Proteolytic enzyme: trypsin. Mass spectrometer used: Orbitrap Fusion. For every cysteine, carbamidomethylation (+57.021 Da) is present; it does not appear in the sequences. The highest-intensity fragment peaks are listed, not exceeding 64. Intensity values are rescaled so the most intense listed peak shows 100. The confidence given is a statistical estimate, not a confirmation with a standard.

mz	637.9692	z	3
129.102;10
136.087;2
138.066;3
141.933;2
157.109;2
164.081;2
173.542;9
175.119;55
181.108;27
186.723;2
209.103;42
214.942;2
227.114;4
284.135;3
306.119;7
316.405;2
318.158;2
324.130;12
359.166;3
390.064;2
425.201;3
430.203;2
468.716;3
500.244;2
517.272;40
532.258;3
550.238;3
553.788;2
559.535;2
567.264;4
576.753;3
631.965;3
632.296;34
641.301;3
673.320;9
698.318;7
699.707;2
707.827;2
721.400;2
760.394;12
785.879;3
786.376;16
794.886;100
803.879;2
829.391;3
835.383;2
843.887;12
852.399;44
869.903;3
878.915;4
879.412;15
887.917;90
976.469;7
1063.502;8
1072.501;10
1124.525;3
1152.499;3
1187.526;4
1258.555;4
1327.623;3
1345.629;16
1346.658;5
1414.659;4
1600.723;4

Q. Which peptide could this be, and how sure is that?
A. {"HADSRPANSSEKDNIDR": "very strong"}

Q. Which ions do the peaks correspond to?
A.
- y1-H2O, 157.11
- y1, 175.12
- a2, 181.11
- b2, 209.10
- b5^2, 284.14
- b3-H2O, 306.12
- b3, 324.13
- internal DSR, 359.17
- b8^2, 425.20
- internal ADSR, 430.20
- b9^2, 468.72
- y4-NH3, 500.24
- y4, 517.27
- y9^2, 532.26
- b5-NH3, 550.24
- b5, 567.26
- b11^2, 576.75
- precursor-H2O^3, 631.97
- y5, 632.30
- y12^2, 673.32
- b13^2, 698.32
- y6, 760.39
- y14-H2O^2, 785.88
- y14-NH3^2, 786.38
- y14^2, 794.89
- y15-NH3^2, 843.89
- y15^2, 852.40
- y16-H2O^2, 878.92
- y16-NH3^2, 879.41
- y16^2, 887.92
- y8, 976.47
- y9, 1063.50
- b11, 1152.50
- y12-H2O, 1327.62
- y12, 1345.63

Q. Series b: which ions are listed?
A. b2, b3, b5, b8, b9, b11 and b13.